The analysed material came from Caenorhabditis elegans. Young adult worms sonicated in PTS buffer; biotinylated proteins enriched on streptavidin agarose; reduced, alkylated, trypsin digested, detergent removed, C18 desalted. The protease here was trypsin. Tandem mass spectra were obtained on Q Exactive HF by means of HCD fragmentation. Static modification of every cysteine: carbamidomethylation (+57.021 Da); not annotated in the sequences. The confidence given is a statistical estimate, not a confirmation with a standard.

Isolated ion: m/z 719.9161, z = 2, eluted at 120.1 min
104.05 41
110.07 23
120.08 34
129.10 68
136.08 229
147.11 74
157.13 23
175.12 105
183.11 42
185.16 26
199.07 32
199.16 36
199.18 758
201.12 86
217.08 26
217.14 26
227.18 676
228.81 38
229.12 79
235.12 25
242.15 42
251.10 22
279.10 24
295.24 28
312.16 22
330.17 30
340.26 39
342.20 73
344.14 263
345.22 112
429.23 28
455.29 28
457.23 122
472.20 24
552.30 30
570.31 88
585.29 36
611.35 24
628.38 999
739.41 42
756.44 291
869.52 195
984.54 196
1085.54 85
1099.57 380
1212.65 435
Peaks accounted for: 175.12 is y1 | 345.22 is y3 | 628.38 is y6 | 756.44 is y7 | 869.52 is y8 | 984.54 is y9 | 1099.57 is y10 | 1212.65 is y11 | 227.18 is b2 | 340.26 is b3 | 455.29 is b4 | 570.31 is b5 | 611.35 is y6-NH3 | 739.41 is y7-NH3 | 552.30 is b5-H2O | 199.18 is a2 | 201.12 is internal LD-CO | 229.12 is internal LD | 242.15 is internal LQ | 342.20 is internal LLD | 344.14 is internal LDD | 457.23 is internal LLDD | 472.20 is internal DDLQ
Putative IDs:
  LLLDDLQPSVGLR: 99%
Mods: none; Precursor mass error: -1.0 ppm; Explained intensity: 83%; Bond coverage: 8 of 12; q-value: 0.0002; Protein: ABC transporter domain-containing protein (abcf-3, Q20306); Taxon: Caenorhabditis elegans; Observed mass: 1437.818 Da; Residues the ladder does not order: P8-V10, G11-L12